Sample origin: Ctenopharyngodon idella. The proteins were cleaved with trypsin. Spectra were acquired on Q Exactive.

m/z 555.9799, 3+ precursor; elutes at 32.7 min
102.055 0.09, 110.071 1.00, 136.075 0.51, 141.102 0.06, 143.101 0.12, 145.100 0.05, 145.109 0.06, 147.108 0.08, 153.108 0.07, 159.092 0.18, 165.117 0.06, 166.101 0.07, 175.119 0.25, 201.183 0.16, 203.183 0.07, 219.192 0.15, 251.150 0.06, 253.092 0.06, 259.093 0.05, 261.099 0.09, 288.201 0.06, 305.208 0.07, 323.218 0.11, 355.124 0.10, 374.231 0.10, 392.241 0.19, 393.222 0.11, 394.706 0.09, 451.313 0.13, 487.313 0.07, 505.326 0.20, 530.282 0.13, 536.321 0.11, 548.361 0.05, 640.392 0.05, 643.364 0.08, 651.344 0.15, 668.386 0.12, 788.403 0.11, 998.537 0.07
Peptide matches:
1. [iTRAQ8plex]-SIYPLHDVYVR - 0.99
Chemical formula: C71[13C]7H120N19[15N]O20 | Calculated monoisotopic mass: 1664.9193 Da | Bonds covered: 7 of 10 | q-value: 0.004 | Protein match: 40s ribosomal protein S3A (rps3a, A0AA51NNG5) | Protein positions: 203-213 | Protein's organism: Ctenopharyngodon idella | Order not fixed by the main ion series: P4-L5, V8-V10
Ions assigned: 110.071 imm. H, 136.075 imm. Y, 175.119 y1, 505.326 b2, 392.241 b1, 651.344 y5, 668.386 b3, 536.321 y4, 788.403 y6, 394.706 y6 2+, 487.313 b2-H2O, 998.537 y8, 251.150 int LH, 253.092 int HD, 640.392 a3